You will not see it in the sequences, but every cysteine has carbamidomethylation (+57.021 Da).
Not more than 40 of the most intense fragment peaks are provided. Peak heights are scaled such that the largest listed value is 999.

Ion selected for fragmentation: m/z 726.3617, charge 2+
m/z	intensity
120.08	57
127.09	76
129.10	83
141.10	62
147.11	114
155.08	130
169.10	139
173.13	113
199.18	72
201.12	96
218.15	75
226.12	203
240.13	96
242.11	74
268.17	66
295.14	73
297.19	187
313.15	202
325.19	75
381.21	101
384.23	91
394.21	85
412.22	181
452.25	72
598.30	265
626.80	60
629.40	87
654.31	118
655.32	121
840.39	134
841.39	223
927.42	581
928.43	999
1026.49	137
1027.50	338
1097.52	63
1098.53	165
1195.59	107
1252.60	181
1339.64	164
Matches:
1. ISGPAVSWSDAYAK [confident, 99%]
Modified residues: none | Chemical formula: C66H98N16O21 | Calculated monoisotopic mass: 1450.7092 Da | Error: -0.3 ppm | Share of listed intensity explained: 38% | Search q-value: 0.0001 | Protein match: Uncharacterized protein isoform X1 (zgc:101699, A0AC58JIQ7) | Precursor neutral mass: 1450.709 Da | Order taken from the database: I1-S2, G3-P4, S9-D10
Ion assignments: 147.11 -> y1+; 218.15 -> y2+; 381.21 -> y3+; 452.25 -> y4+; 654.31 -> y6+; 840.39 -> y7+; 927.42 -> y8+; 1026.49 -> y9+; 1097.52 -> y10+; 201.12 -> b2+; 129.10 -> y1-H2O+; 240.13 -> b3-H2O+; 173.13 -> a2+; 226.12 -> internal-GPA; 242.11 -> internal-SGP; 268.17 -> internal-PAV; 313.15 -> internal-SGPA; 325.19 -> internal-GPAV

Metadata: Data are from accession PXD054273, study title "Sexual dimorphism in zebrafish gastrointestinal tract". Biological source: Danio rerio. Proteins were proteolysed with trypsin. Fragmentation by HCD; spectra measured on Q Exactive HF.